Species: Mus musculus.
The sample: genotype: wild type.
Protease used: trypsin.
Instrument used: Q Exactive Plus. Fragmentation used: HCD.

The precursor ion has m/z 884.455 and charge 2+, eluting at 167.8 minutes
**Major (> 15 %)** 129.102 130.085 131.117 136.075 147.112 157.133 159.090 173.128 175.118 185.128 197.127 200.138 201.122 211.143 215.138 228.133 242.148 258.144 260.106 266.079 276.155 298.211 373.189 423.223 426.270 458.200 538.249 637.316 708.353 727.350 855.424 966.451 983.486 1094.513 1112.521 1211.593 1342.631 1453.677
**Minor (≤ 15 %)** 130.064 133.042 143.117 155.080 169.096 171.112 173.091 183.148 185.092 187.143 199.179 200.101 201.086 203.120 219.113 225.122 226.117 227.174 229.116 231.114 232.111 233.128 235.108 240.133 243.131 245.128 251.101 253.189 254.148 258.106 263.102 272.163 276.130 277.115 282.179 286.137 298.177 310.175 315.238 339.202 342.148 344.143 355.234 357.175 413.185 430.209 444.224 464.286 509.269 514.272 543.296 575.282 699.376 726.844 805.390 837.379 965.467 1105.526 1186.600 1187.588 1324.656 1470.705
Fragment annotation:
147.112  y1 +K
276.155  y2 +E
423.223  y3 +F
538.249  y4 +D
637.316  y5 +V
708.353  y6 +A
855.424  y7 +F
983.486  y8 +Q
1112.521  y9 +Q[Deamidated]
1211.593  y10 +V
1342.631  y11 +M
1470.705  y12 +Q
185.128  b2 +AL
298.211  b3 +L
426.270  b4 +Q
129.102  y1-H2O
130.085  y1-NH3
258.144  y2-H2O
965.467  y8-H2O
966.451  y8-NH3
1094.513  y9-H2O
1453.677  y12-NH3
726.844  y12-H2O^2
157.133  a2
143.117  int AV-CO
171.112  int AV
199.179  int LL-CO
201.122  int VQ[Deamidated]-CO
203.120  int MV-CO
219.113  int FA
227.174  int LL
229.116  int VQ[Deamidated]
231.114  int MV
232.111  int QM-CO
235.108  int DF-CO
242.148  int LQ
258.106  int Q[Deamidated]Q
260.106  int QM
263.102  int DF
277.115  int FE
286.137  int AVD
355.234  int LLQ
357.175  int VQ[Deamidated]Q
373.189  int LQM
Putative peptide: ALLQMVQ[Deamidated]QFAVDFEK (prob. 99%)
Modified residues: deamidation on Q7
Molecular formula: C81H126N18O24S
Monoisotopic mass: 1766.8913 Da
Share of listed intensity explained: 64%
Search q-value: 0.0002
Order taken from the database: A1-L2